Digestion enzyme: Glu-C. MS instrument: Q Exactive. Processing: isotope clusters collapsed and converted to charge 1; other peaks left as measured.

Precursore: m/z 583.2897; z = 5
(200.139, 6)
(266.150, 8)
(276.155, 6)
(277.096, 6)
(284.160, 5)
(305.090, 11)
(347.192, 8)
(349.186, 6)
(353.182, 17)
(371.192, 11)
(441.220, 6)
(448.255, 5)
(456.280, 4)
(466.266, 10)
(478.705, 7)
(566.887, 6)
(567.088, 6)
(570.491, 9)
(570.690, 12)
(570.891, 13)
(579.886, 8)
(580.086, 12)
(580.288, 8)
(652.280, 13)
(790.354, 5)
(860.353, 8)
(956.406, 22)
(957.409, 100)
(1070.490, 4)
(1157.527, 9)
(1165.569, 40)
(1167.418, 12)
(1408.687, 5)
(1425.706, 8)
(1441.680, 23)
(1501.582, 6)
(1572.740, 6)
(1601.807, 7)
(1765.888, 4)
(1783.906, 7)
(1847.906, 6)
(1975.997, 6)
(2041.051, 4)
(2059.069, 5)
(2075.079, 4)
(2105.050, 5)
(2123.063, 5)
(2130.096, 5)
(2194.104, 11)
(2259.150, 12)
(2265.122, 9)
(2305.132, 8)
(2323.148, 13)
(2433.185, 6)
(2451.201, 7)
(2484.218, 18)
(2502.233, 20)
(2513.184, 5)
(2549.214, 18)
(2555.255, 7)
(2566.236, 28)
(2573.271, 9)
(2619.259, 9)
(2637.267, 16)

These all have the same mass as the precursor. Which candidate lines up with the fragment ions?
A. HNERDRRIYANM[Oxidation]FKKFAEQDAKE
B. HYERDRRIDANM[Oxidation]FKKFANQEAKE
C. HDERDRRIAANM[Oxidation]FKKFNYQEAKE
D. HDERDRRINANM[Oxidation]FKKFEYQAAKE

(A)
b and y ions matched in the spectrum: 15 for A, 4 for B, 4 for C and 4 for D.

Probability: 0.99
Fragment assignments: y2 at 276.155, y3 at 347.192, y7 at 790.354, y17 at 2105.050, b5 at 652.280, b11 at 1425.706, b12 at 1572.740, b14 at 1847.906, b15 at 1975.997, b16 at 2123.063, b17 at 2194.104, b18 at 2323.148, b19 at 2451.201, b20 at 2566.236, b21 at 2637.267, y17-64 at 2041.051, b11-17 at 1408.687, b14-64 at 1783.906, b16-64 at 2059.069, b17-64 at 2130.096, b18-64 at 2259.150, b18-18 at 2305.132, b19-18 at 2433.185, b20-64 at 2502.233, b20-17 at 2549.214, b21-64 at 2573.271, b21-18 at 2619.259, prec-64^5 at 570.491, prec-17^5 at 579.886, prec-64^5 iso1 at 570.690, prec-64^5 iso2 at 570.891, prec-17^5 iso1 at 580.086, prec-17^5 iso2 at 580.288